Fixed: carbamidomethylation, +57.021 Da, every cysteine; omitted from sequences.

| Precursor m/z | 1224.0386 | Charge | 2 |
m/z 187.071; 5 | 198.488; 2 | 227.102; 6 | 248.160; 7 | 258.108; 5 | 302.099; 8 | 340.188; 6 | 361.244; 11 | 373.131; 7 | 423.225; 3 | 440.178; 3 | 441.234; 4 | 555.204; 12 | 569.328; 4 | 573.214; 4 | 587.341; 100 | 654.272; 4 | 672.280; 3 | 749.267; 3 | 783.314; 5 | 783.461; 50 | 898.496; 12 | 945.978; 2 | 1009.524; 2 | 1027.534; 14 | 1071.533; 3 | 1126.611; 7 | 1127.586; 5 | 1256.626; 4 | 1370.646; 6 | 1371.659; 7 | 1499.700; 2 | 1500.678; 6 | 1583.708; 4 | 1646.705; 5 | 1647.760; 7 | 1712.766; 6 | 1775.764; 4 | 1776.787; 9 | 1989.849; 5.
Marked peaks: {"248.160": "y(2) +TK", "361.244": "y(3) +L", "587.341": "y(5) +PE", "783.461": "y(7) +PV", "898.496": "y(8) +D", "1027.534": "y(9) +E", "1126.611": "y(10) +V", "1370.646": "y(12) +DE", "1499.700": "y(13) +E", "1775.764": "y(15) +EM(+15.99)", "1989.849": "y(17) +DV", "573.214": "b(6)", "672.280": "b(7) +V", "569.328": "y(5)-18", "1009.524": "y(9)-18", "440.178": "b(5)-18", "555.204": "b(6)-18", "654.272": "b(7)-18", "783.314": "b(8)-18", "187.071": "int(GE)", "227.102": "int(PE)", "258.108": "int(AGE)", "302.099": "int(GED)", "340.188": "int(PEL)", "373.131": "int(AGED)", "423.225": "int(PVPE)", "441.234": "int(PELT)", "1371.659": "y(12) M+1"}
Candidate peptides:
- EAAGEDVEM(+15.99)EDEVEDPVPELTK (0.99)
Modifications: oxidation on M9
Monoisotopic mass: 2446.0581 Da
Precursor error: +1.9 ppm
Bonds covered: 12 of 21
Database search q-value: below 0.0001
Source protein: CDC48 protein (SMACR_00109, A0A8S8ZNS3)
Location: 735-756
Neutral mass: 2446.063 Da

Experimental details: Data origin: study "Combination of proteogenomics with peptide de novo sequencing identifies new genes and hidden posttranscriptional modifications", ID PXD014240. The sample was prepared from Sordaria macrospora. Digestion of the proteins employed trypsin.